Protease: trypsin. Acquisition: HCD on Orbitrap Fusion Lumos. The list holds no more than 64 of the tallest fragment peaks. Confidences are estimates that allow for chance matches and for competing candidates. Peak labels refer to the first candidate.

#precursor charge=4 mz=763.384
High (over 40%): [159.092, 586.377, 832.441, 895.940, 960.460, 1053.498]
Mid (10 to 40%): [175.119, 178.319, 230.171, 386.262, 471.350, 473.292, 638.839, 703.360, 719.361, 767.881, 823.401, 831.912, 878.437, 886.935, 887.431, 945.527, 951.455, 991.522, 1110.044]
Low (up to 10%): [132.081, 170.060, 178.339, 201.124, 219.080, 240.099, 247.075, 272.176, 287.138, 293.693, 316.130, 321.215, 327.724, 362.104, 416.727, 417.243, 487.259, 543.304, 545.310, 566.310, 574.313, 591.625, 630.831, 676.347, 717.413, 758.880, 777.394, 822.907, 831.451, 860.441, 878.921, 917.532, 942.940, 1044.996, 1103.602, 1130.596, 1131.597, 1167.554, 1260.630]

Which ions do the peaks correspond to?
{"175.12": "y(1)", "417.24": "y(3)", "545.31": "y(4)", "676.35": "y(5)", "777.39": "y(6)", "878.44": "y(7)", "991.52": "y(8)", "574.31": "y(9)²⁺", "638.84": "y(10)²⁺", "703.36": "y(11)²⁺", "767.88": "y(12)²⁺", "831.91": "y(13)²⁺", "895.94": "y(14)²⁺", "960.46": "y(15)²⁺", "1053.50": "y(16)²⁺", "1110.04": "y(17)²⁺", "1167.55": "y(18)²⁺", "471.35": "b(2)", "586.38": "b(3)", "293.69": "b(3)²⁺", "717.41": "b(4)", "832.44": "b(5)", "416.73": "b(5)²⁺", "945.53": "b(6)", "1131.60": "b(7)", "566.31": "b(7)²⁺", "1260.63": "b(8)", "630.83": "b(8)²⁺", "758.88": "b(10)²⁺", "823.40": "b(11)²⁺", "287.14": "y(2)-NH3", "860.44": "y(7)-H2O", "487.26": "y(8)-H2O²⁺", "1130.60": "y(9)-NH3", "822.91": "y(13)-H2O²⁺", "886.94": "y(14)-H2O²⁺", "887.43": "y(14)-NH3²⁺", "951.46": "y(15)-H2O²⁺", "1045.00": "y(16)-NH3²⁺", "878.92": "b(12)-H2O²⁺", "917.53": "a(6)", "219.08": "int(DM-CO)", "247.08": "int(DM)", "316.13": "int(WE)", "362.10": "int(DMD)", "473.29": "int(K[TMT6plex]D)", "719.36": "int(K[TMT6plex]DMD)", "159.09": "immonium W", "230.17": "whole tag"}

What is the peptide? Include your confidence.
IK[TMT6plex]DMDLWEQQEEERITTMQLER [firm, 99%]

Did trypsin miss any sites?
Total missed: 2 (after K2 and R14).

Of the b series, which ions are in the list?
b2, b3, b4, b5, b6, b7, b8, b10 and b11.